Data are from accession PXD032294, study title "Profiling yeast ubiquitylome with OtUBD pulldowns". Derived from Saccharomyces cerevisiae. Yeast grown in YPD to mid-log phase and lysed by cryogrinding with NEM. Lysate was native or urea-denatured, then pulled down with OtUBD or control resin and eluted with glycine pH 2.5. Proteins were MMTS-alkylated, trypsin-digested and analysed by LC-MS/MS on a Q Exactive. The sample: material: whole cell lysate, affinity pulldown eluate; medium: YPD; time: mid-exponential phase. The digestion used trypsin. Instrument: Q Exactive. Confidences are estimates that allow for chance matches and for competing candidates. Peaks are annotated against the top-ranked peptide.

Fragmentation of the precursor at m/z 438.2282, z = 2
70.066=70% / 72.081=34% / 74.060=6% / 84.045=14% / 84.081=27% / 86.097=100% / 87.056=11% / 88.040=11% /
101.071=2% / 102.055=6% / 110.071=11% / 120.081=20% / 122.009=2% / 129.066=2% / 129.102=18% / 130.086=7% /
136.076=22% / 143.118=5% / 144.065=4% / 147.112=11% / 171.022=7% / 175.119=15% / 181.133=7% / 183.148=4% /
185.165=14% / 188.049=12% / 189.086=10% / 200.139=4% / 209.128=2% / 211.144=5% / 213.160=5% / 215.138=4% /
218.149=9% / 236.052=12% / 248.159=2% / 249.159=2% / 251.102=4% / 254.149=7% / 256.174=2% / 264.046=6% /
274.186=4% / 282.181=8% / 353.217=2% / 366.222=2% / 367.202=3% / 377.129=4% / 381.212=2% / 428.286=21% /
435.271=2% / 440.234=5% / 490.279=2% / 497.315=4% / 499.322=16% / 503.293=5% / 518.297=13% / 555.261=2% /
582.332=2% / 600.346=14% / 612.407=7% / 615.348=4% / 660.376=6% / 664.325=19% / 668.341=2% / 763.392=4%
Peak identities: 147.112 y1, 218.149 y2, 428.286 y4, 499.322 y5, 612.407 y6, 264.046 b2, 377.129 b3, 129.102 y1-H2O, 130.086 y1-NH3, 200.139 y2-H2O, 87.056 a1, 236.052 a2, 183.148 int(PL-CO), 211.144 int(PL), 282.181 int(LAP), 353.217 int(APLA), 70.066 P immonium, 84.081 K-NH3 immonium, 86.097 L/I immonium
Best candidate: NC[+45.9877]LAPLAK
Confidence in the match: confident
Next best: none in contention
PTMs: methylthio (MMTS) blocking on C2
Elemental formula: C37H66N10O10S2
Precursor mass error: +1.6 ppm
Intensity explained: 51%
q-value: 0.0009
Precursor neutral mass: 874.442 Da
Order taken from the database: N1-C2, P5-L6